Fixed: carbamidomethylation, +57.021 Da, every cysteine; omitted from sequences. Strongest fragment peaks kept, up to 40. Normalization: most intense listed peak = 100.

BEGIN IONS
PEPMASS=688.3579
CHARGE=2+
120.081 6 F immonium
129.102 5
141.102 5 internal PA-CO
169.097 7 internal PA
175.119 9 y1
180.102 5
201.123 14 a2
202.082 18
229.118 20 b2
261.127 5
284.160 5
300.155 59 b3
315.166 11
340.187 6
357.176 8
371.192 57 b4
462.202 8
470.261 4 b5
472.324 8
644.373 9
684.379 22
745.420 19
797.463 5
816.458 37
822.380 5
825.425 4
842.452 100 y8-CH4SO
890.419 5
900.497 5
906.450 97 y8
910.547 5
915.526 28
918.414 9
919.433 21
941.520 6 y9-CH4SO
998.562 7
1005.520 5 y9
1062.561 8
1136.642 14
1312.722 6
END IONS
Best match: DIAAVPATAM(ox)PFR, about even, 60%

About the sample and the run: Derived from Homo sapiens. The sample: strain: U2OS; material: cell lysate pull-down (bound fraction); extract: nanotrap immunoprecipitation. Protease used: trypsin. The instrument in this experiment was Q Exactive HF. Charge deconvolution was applied to those fragments whose charge was readable.